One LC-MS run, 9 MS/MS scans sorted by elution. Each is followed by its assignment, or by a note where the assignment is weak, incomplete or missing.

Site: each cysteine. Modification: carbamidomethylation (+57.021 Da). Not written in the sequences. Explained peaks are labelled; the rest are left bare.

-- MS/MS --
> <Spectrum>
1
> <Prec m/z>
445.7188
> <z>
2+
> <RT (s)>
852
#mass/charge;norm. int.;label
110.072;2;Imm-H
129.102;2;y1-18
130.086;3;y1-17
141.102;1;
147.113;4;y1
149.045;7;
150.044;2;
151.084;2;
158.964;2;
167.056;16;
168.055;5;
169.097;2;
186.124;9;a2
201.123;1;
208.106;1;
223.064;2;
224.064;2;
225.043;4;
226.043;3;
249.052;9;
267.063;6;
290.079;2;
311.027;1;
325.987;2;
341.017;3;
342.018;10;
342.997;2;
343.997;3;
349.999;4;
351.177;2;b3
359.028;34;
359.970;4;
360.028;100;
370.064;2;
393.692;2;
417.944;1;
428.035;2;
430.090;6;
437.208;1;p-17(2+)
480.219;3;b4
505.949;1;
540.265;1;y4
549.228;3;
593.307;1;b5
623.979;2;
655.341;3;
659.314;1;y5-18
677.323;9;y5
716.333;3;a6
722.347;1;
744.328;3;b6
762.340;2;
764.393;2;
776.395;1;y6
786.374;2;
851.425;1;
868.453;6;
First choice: NVHELEK and a sodium ion in place of a proton (+21.982 Da), position not fixed by the fragments
P(correct): 40%
Other candidates: something else (60%)

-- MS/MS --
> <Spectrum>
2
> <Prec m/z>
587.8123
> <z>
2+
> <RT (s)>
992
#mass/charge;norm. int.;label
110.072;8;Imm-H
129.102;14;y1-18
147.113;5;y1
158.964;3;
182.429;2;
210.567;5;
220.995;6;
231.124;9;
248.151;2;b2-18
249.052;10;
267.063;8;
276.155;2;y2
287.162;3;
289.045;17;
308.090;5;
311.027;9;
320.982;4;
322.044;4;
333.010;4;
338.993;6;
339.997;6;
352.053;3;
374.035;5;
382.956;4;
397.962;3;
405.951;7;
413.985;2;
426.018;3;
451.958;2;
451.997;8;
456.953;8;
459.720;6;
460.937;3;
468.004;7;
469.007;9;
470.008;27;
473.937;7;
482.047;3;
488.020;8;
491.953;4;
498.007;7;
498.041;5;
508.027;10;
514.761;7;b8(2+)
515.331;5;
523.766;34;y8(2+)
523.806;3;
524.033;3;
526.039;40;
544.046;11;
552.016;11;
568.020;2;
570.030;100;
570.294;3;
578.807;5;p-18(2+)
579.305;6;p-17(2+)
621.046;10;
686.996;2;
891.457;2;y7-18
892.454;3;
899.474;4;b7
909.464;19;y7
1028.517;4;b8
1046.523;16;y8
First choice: KHQQLLEEK + a sodium ion in place of a proton (+21.982 Da) (site open)
P(correct): 90%

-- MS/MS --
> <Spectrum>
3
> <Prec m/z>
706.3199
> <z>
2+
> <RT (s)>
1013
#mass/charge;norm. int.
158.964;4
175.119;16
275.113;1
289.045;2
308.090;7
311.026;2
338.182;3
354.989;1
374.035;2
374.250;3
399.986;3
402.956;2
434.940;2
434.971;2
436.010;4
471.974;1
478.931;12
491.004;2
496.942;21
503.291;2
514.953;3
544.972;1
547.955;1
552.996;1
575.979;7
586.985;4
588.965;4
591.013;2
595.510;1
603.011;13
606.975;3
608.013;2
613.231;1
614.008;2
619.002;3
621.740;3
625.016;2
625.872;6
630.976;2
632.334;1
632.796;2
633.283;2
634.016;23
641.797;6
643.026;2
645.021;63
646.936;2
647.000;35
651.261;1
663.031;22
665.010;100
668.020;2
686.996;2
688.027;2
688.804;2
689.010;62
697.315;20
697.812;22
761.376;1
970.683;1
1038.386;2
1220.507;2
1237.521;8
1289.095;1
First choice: unidentified

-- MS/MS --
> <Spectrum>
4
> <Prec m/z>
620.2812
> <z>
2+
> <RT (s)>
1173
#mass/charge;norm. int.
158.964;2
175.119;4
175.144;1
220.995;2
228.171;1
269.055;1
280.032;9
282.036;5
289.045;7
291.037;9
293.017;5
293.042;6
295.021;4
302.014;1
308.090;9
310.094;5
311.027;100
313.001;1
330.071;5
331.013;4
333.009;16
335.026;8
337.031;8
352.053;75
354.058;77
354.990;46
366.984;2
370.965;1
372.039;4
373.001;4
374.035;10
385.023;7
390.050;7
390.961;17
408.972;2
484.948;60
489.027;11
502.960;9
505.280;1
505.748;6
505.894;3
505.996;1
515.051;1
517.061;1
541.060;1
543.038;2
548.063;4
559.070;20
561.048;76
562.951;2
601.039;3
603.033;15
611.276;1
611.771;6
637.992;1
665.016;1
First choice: not identified

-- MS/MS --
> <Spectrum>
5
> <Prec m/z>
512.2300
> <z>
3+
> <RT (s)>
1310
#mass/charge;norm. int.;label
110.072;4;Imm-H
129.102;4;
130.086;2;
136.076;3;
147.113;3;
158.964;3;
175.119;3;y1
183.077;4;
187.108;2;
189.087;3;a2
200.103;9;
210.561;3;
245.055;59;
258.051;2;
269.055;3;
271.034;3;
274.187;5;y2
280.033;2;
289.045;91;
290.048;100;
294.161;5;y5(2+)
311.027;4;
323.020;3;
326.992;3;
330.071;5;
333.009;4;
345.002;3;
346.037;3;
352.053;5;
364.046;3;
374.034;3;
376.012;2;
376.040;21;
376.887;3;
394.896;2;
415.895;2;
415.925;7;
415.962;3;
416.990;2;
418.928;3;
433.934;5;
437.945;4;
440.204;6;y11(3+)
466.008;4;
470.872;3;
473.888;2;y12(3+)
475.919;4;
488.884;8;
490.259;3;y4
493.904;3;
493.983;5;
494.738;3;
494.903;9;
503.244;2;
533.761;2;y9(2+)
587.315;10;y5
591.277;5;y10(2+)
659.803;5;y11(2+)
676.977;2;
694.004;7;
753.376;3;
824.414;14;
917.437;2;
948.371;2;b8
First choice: DTHDQLSEPSEVR + a sodium ion in place of a proton (+21.982 Da) (site open)
P(correct): 40%
Other candidates: something else (60%)

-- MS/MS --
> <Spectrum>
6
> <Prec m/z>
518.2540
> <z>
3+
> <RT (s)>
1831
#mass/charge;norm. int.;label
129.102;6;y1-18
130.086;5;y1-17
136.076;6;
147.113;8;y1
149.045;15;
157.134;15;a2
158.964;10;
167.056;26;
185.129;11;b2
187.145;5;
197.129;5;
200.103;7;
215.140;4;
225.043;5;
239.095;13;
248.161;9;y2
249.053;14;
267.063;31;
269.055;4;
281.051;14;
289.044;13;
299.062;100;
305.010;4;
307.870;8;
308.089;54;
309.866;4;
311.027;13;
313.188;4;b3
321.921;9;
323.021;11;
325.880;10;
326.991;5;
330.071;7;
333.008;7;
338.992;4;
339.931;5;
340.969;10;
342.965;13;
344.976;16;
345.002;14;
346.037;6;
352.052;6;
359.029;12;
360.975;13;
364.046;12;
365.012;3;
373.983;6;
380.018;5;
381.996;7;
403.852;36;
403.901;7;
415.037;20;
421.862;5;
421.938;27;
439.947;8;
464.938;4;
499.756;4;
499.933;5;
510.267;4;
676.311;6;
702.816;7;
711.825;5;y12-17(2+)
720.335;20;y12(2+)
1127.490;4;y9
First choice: IAQLEEQLDNETK with a sodium ion in place of a proton (+21.982 Da); the site is not settled
P(correct): 40%
Other candidates: something else (60%)

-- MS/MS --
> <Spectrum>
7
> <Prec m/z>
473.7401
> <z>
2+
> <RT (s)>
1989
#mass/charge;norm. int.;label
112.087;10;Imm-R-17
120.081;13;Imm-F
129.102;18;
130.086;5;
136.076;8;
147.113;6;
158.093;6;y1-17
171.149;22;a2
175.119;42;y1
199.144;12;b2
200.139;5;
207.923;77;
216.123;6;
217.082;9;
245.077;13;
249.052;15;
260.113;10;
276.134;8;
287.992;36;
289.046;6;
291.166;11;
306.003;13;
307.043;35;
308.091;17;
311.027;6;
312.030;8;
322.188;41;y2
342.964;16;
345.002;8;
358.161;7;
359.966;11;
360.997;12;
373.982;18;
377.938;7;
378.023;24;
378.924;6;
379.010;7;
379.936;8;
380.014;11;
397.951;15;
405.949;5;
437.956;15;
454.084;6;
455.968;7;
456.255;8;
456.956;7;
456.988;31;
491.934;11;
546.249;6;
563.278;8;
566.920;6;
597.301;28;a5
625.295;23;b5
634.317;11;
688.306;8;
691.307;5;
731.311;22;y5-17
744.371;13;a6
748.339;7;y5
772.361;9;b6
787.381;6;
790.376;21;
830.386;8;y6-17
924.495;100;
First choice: VVFQEFR + a sodium ion in place of a proton (+21.982 Da) (site open)
P(correct): 85%
Other candidates: something else (15%)

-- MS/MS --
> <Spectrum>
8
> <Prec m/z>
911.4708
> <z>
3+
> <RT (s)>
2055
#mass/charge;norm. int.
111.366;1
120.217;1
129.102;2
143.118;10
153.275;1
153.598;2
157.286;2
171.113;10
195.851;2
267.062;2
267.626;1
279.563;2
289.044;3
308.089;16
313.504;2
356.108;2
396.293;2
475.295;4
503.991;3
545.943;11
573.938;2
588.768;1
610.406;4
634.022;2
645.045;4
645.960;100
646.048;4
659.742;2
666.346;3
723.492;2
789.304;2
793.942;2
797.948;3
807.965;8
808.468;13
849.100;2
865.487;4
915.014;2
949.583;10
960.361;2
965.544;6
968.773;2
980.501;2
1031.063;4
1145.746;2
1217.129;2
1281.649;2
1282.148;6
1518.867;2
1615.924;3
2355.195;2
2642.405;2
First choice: no confident match

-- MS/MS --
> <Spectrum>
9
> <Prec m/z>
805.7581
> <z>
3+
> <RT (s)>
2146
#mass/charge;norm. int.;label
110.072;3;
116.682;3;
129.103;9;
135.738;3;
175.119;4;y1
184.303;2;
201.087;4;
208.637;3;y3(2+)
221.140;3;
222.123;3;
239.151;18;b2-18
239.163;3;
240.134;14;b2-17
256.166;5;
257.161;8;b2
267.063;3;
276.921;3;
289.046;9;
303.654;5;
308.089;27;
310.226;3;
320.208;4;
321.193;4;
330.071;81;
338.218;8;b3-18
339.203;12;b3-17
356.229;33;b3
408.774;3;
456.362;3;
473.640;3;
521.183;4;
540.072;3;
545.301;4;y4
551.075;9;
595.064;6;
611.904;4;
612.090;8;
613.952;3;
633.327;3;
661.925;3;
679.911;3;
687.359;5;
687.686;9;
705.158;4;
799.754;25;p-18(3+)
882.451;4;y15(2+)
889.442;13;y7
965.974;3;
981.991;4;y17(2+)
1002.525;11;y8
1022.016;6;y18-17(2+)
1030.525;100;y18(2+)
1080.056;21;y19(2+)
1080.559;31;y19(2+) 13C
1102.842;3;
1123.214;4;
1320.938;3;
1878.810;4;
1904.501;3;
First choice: QKVPAQQLQEAGILSQEELQR and a sodium ion in place of a proton (+21.982 Da), position not fixed by the fragments
P(correct): 40%
Other candidates: something else (60%)

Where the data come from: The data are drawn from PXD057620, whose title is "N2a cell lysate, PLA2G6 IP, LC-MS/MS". Species of origin: Mus musculus. The study asks how the Parkinson's disease gene PLA2G6 maintains ER-mitochondria contacts. To find its binding partners, PLA2G6 was immunoprecipitated from mouse N2a neuroblastoma cell lysates, with an IgG pull-down as negative control, and the bound proteins were identified by LC-MS/MS. Sample conditions: strain: N2a; material: cell lysate; treatment: IgG control pull-down; medium: DMEM with 10% fetal bovine serum; extract: co-immunoprecipitation, in-gel trypsin digest. Proteins were digested with trypsin. Recorded with HCD fragmentation (instrument: Q Exactive).